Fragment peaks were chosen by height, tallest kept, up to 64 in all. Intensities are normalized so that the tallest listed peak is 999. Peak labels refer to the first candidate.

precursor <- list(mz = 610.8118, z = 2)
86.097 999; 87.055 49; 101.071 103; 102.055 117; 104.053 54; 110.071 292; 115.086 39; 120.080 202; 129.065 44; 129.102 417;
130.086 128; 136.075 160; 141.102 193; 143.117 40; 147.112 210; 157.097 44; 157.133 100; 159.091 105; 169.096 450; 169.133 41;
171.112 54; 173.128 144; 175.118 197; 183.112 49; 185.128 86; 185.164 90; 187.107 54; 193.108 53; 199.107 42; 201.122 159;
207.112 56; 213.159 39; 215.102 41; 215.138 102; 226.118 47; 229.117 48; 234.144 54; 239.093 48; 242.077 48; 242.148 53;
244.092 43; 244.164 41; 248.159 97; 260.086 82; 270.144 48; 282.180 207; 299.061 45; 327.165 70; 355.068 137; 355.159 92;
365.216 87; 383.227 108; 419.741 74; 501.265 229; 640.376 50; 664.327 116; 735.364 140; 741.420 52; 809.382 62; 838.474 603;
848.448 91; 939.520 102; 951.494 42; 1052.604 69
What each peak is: 86.10 imm. L/I; 102.06 imm. E; 129.10 y1-18; 130.09 y1-17; 136.08 imm. Y; 147.11 y1; 226.12 PAG internal; 242.08 b3-18; 260.09 b3; 355.16 b4-18; 501.27 y5; 664.33 y6; 735.36 y7; 848.45 y8
Top hit: GDSLLAYPAGEK, secure, 99%
Elemental formula: C54H85N13O19; Share of listed intensity explained: 36%; Bonds covered: 6 of 11; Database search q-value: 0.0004; Protein: RNA helicase (MOV10, A0A671X2L5); Taxon: Sparus aurata; Measured neutral mass: 1219.609 Da

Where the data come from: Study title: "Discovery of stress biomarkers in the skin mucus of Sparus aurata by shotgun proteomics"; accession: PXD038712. Sample species: Sparus aurata. Digestion was done with trypsin. Instrument = Q Exactive.